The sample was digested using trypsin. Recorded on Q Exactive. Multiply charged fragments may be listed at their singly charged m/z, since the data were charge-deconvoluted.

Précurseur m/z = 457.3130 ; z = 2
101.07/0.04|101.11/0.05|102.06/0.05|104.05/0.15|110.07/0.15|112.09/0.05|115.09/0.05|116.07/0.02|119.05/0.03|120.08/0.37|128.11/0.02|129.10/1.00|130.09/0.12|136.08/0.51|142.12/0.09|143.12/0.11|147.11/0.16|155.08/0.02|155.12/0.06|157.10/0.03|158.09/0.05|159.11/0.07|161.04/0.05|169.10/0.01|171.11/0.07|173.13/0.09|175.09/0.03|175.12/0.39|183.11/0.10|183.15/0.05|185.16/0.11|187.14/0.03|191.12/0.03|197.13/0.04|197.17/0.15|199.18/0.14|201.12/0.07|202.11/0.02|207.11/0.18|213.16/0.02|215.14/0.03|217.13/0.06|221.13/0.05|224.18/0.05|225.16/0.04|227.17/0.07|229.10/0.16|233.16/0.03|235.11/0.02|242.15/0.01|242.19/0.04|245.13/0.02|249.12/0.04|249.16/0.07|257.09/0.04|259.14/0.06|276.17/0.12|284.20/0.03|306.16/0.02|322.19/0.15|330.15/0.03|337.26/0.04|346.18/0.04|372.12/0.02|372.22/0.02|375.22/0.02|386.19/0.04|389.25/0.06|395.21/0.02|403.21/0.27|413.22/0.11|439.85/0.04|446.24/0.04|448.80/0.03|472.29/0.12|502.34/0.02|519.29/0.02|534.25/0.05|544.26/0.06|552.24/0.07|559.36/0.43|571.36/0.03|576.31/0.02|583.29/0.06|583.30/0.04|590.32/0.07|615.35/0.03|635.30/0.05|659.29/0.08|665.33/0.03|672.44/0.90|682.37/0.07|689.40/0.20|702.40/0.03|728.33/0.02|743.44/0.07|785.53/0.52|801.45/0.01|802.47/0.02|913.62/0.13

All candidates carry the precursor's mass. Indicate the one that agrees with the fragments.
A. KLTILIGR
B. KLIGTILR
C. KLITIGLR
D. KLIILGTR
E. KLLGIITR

E, namely KLLGIITR. Matched b and y ions: 4 for A, 6 for B, 5 for C, 6 for D and 8 for E.

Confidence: 99%
What each peak is: a1 (101.11), imm R-NH3 (112.09), y1-NH3 (158.09), y1 (175.12), b2-H2O (224.18), b2-NH3 (225.16), b2 (242.19), y2-NH3 (259.14), y2 (276.17), internal-LLG (284.20), b3-H2O (337.26), y3-NH3 (372.22), y3 (389.25), parent-NH3 2+ (448.80), y4 (502.34), y5 (559.36), y6 (672.44), y7 (785.53), parent (913.62)